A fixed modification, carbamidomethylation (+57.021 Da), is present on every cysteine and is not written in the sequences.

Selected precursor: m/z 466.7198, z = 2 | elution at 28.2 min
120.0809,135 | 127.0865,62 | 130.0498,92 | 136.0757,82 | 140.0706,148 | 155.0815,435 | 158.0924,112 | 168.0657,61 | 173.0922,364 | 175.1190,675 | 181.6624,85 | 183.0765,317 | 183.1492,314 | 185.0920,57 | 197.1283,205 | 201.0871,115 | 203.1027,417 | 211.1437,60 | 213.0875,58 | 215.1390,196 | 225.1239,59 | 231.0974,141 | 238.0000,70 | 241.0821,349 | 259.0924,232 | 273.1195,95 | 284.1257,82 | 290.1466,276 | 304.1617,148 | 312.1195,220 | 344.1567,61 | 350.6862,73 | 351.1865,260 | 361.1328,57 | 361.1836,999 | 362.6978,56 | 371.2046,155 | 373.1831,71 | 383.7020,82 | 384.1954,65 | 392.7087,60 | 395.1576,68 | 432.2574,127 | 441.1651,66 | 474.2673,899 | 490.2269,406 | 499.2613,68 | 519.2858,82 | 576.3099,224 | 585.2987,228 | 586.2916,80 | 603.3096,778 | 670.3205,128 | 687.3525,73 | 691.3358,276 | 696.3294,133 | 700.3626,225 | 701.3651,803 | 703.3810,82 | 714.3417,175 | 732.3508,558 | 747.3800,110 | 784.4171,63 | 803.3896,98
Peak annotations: {"175.1190": "y_1", "290.1466": "y_2", "361.1836": "y_3", "474.2673": "y_4", "603.3096": "y_5", "732.3508": "y_6", "803.3896": "y_7", "201.0871": "b_2", "158.0924": "y_1-NH3", "273.1195": "y_2-NH3", "344.1567": "y_3-NH3", "585.2987": "y_5-H2O", "714.3417": "y_6-H2O", "183.0765": "b_2-H2O", "312.1195": "b_3-H2O", "441.1651": "b_4-H2O", "173.0922": "a_2", "231.0974": "internal EE-CO", "241.0821": "internal EE-H2O", "259.0924": "internal EE"}
Best match: EAEELADR (almost certain)
Precursor mass error: +0.4 ppm
Share of listed intensity explained: 51%
Backbone bonds with an ion: 7 of 7
Source protein: Probable unidentified antibiotic-transport ATP-binding protein ABC transporter (Rv1458c, O53149)
Residues: 199-206
Taxon: Mycobacterium tuberculosis
Measured neutral mass: 931.425 Da

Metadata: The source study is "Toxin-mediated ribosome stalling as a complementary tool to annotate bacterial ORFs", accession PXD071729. The sample material stems from Mycobacterium tuberculosis H37Rv. The sample was digested using trypsin. The instrument in this experiment was Orbitrap Eclipse.